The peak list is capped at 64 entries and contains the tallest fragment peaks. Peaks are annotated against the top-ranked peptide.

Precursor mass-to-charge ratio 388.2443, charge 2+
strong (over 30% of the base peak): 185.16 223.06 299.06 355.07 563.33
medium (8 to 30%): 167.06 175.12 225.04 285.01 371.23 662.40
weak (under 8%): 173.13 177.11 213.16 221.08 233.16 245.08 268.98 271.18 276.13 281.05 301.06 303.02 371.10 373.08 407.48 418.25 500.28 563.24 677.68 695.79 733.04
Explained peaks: y1 (175.12) | a2 (185.16) | b2 (213.16) | y2-NH3 (271.18) | int. GAF (276.13) | y3-NH3 (418.25) | y5 (563.33) | y6 (662.40)
Peptide call: IVGAFIR
Est. probability: 85%
Modifications: none
Chemical formula: C37H62N10O8
Monoisotopic mass: 774.4752 Da
Error: -1.5 ppm
Bonds covered: 3 of 6
Taxon: Aquifex aeolicus
Neutral mass: 774.474 Da
Order not shown by the fragments: G3-I6

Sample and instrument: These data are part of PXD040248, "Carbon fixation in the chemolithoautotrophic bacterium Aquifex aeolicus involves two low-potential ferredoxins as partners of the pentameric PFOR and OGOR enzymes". Sample organism: Aquifex aeolicus. Sample details: strain: VF5; material: cells; medium: SME mineral medium with H2/CO2 and thiosulfate; time: late exponential phase; extract: soluble fraction. Digest: trypsin. The instrument was Q Exactive, and the fragmentation method was HCD.